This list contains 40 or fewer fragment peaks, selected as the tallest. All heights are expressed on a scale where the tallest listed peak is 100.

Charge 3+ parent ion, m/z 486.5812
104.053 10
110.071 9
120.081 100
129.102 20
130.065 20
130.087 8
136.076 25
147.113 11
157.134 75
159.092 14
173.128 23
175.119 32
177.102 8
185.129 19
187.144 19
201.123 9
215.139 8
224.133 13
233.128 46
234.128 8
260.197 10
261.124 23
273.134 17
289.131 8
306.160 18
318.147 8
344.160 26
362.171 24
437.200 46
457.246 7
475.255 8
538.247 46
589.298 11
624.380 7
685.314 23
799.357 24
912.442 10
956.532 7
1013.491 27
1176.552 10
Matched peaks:
- 175.119: y1
- 306.160: y2
- 437.200: y3
- 538.247: y4
- 685.314: y5
- 799.357: y6
- 912.442: y7
- 1013.491: y8
- 1176.552: y9
- 185.129: b2
- 289.131: y2-17
- 157.134: a2
- 187.144: TI-28 internal
- 215.139: TI internal
- 233.128: PY-28 internal
- 261.124: PY internal
- 344.160: PYT-18 internal
- 362.171: PYT internal
- 475.255: LPYT internal
- 589.298: PYTIN internal
- 104.053: imm M
- 120.081: imm F
- 136.076: imm Y
Possible identities: {"ALPYTINFTMMR": "almost certain, 99%"}
Monoisotopic mass: 1456.7207 Da; Precursor mass error: +0.7 ppm; Intensity explained: 76%; Backbone bonds with an ion: 10 of 11; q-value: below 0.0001

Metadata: The sample is from Maribacter sp. MAR_2009_72. The digestion used trypsin. Fragmentation was carried out by HCD, with Q Exactive HF as the instrument.